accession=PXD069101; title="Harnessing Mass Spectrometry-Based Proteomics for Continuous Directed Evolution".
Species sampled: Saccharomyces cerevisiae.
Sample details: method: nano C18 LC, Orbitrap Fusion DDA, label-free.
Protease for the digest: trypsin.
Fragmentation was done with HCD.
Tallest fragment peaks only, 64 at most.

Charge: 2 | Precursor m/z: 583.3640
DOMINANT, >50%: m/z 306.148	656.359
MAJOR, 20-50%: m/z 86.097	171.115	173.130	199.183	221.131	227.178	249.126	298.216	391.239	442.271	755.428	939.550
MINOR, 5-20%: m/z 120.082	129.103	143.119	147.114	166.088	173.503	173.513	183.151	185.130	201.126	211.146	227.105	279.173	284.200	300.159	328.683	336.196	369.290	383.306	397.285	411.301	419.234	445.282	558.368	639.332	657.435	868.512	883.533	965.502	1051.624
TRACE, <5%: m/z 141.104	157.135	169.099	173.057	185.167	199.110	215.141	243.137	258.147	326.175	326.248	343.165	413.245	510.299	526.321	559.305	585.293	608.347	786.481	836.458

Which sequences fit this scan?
{"ILALVPPWTR": 0.99}

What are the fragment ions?
656.359 is y5; 298.216 is b3; 86.097 is imm. L/I; 939.550 is y8; 227.178 is b2; 199.183 is a2; 755.428 is y6; 397.285 is LALV internal; 328.683 is y5^2; 868.512 is y7; 284.200 is ALV internal; 411.301 is b4; 383.306 is a4; 639.332 is y5-17; 559.305 is y4

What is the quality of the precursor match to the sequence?
Error in ppm: +9.9 (calculated m/z 583.3582).

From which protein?
Elongator complex protein 3 (ELP3, Q02908), residues 361 to 370.

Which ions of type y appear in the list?
y4, y5, y6, y7 and y8.